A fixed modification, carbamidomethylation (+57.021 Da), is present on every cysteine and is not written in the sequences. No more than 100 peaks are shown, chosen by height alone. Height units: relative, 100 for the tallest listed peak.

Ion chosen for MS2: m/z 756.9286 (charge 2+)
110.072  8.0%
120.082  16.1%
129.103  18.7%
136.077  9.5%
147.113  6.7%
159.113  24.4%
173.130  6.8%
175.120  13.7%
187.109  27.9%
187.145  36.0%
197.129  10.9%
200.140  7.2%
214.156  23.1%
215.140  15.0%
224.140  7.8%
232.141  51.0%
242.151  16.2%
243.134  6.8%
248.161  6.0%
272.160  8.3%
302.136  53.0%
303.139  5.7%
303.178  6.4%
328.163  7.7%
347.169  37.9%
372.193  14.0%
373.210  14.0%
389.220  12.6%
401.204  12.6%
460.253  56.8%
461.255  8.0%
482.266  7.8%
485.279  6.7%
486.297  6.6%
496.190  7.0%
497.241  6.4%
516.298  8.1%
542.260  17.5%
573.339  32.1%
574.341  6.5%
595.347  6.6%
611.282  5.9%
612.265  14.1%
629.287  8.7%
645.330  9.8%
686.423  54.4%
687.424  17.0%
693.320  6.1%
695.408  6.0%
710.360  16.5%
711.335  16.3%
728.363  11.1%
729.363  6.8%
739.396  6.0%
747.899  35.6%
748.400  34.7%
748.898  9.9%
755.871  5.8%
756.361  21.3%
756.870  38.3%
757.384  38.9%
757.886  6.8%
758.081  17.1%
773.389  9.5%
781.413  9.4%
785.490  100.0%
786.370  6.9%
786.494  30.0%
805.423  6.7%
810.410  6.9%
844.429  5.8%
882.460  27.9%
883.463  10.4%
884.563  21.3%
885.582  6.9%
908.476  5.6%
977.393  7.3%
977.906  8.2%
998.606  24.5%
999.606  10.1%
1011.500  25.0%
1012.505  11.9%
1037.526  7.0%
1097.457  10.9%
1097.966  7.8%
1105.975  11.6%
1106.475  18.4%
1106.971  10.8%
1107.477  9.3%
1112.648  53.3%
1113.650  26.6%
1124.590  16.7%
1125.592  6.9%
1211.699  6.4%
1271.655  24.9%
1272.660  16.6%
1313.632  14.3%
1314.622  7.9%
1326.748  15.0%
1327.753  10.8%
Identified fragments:
m/z 785.490: y7
m/z 460.253: y4
m/z 686.423: y6
m/z 1112.648: y10
m/z 302.136: b3
m/z 232.141: y2
m/z 347.169: y3
m/z 573.339: y5
m/z 786.494: y7 13C
m/z 187.109: b2
m/z 1113.650: y10 13C
m/z 998.606: y9
m/z 159.113: a2
m/z 884.563: y8
m/z 687.424: y6 13C
m/z 711.335: b7-NH3
m/z 1326.748: y12
m/z 612.265: b6-NH3
m/z 373.210: a4
m/z 175.120: y1
m/z 401.204: b4
m/z 728.363: b7
m/z 1327.753: y12 13C
m/z 999.606: y9 13C
m/z 629.287: b6
m/z 461.255: y4 13C
m/z 328.163: int. VNN
m/z 810.410: b8-NH3
m/z 729.363: b7 13C
m/z 574.341: y5 13C
m/z 497.241: b5-H2O
m/z 611.282: b6-H2O
m/z 303.139: b3 13C
Proposed peptide: SVDVNNVVLILN[+0.9840]GR
Conf.: firm
Also possible: none close
Mods: deamidation on N12
Formula: C65H113N19O22
Precursor error: +7.9 ppm
Explained intensity: 48%
Bond coverage: 12 of 13
Species: Homo sapiens

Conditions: Derived from Homo sapiens. Acquired with HCD fragmentation.